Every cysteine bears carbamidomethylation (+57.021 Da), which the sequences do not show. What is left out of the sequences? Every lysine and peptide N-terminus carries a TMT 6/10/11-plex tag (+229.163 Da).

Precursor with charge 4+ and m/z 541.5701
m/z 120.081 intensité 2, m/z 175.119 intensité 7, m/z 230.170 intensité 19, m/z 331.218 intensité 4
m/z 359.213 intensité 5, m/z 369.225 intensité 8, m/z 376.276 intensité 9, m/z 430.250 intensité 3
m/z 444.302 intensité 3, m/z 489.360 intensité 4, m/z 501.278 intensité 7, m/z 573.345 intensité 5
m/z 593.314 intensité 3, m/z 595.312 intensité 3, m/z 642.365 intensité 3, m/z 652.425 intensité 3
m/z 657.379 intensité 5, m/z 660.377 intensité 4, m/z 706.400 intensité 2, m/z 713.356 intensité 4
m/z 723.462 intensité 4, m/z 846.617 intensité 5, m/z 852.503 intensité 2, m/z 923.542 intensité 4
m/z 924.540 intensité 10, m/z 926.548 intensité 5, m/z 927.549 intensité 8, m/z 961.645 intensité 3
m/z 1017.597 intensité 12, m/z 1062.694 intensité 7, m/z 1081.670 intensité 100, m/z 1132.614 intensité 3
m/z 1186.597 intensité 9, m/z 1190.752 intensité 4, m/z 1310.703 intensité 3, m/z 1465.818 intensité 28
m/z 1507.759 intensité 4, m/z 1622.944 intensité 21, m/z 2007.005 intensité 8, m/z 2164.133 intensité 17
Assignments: 376.276 [y1 +K]; 489.360 [y2 +L]; 846.617 [y3 +K]; 961.645 [y4 +D]; 1062.694 [y5 +T]; 1190.752 [y6 +Q]; 331.218 [b1 +T]; 444.302 [b2 +I]; 573.345 [b3 +E]; 660.377 [b4 +S]; 642.365 [b4-H2O]; 230.170 [whole tag]
Sequence: TIESANQQTDKLK (90%)
Mods: only the fixed ones | Calculated monoisotopic mass: 2162.2515 Da | Bonds covered: 10 of 12 | Protein: Signal recognition particle subunit SRP72 (SRP72, O76094) | Precursor neutral mass: 2162.251 Da

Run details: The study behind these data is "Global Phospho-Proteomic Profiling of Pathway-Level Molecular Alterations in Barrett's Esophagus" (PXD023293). The biological source of the sample is Homo sapiens. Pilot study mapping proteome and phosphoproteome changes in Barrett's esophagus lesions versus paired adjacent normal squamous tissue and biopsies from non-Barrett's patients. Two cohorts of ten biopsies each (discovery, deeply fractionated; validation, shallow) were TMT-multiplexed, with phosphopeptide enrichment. The sample: material: esophageal biopsy; multiplexed: Barrett's esophagus, paired adjacent normal and non-Barrett's control biopsies. Proteolysis was carried out with trypsin. Acquisition instrument: Q Exactive HF-X. Multiply charged fragments may be listed at their singly charged m/z, since the data were charge-deconvoluted.